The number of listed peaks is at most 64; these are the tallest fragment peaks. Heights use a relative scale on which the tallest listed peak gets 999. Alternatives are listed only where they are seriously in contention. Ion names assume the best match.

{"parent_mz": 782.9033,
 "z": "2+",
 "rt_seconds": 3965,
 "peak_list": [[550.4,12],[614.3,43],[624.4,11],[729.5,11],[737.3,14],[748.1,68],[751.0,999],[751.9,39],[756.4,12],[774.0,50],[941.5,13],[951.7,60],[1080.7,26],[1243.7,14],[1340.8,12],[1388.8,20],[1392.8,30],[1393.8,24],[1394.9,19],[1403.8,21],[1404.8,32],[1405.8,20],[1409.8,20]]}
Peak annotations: y4+ = 614.3; b6+ = 951.7; b7+ = 1080.7; b8+ = 1243.7; precursor-H2O++ = 774.0
What it could be:
#1 [TMTpro]-GYVLVDEYM[Oxidation]R - strong
PTMs: a TMTpro tag on the N-terminus and oxidation on M9; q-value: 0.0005; Taxon: Streptomyces venezuelae; Measured neutral mass: 1563.792 Da; Residues the ladder does not order: G1-D6, M9-R10

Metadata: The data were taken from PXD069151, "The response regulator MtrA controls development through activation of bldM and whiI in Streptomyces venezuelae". Derived from Streptomyces venezuelae. The study asks how the response regulator MtrA controls development in Streptomyces venezuelae, whose deletion mutant is bald on R2YE but sporulates on MYM agar. Wild-type and mtrA deletion strains were grown on MYM or R2YE (without glucose) agar and compared by TMT-multiplexed proteomics. Mycelium from 5-day agar colonies lysed (SDS, French press, boiling), methanol/chloroform precipitated, trypsin digested, TMT16plex (12 channels) labelled, pooled, high-pH reversed-phase fractionated, analysed on Orbitrap Eclipse with RTS. Conditions of this sample: strain: NRRL B-65442; material: mycelium from agar colonies; time: 5 days; mixed channels: wild type and mtrA deletion, each on MYM agar and R2YE agar; genome: NZ_CP018074.1. The protease used was trypsin. Measured on Orbitrap Eclipse (CID). Fragment masses are of low resolution, good to about 0.5 m/z.